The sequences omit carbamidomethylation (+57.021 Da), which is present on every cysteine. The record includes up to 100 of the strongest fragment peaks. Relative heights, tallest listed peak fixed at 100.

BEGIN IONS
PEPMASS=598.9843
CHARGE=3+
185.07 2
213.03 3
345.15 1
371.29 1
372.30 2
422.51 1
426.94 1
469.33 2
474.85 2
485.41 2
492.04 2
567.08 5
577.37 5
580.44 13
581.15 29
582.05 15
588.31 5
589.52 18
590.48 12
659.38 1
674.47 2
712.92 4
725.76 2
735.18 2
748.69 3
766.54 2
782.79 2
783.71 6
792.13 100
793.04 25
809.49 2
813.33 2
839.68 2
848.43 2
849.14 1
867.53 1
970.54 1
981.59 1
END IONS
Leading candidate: VISADNLLRPYNEYK
Match confidence: 99%
Mass error: -0.1 ppm
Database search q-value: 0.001
Precursor neutral mass: 1793.931 Da
Matched peaks: a2 at 185.07 | b2 at 213.03 | y9-H2O^2+ at 589.52 | y11^2+ at 712.92 | y12^2+ at 748.69 | y13-H2O^2+ at 782.79 | y13^2+ at 792.13 | y6 at 813.33 | y14^2+ at 848.43

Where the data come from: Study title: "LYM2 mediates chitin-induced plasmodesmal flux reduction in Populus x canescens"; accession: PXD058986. Organism(s): Populus tremula x Populus alba. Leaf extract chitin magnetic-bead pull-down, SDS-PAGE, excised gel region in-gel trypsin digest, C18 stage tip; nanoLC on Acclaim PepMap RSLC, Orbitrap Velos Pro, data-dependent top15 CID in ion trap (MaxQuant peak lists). Conditions of this sample: strain: INRA 717-1B4; material: leaf; extract: chitin bead affinity pull-down, SDS-PAGE gel slice in-gel tryptic digest. Proteins were subjected to digestion with trypsin. The data come from LTQ Orbitrap Velos. Fragment m/z values are accurate only to about 0.5.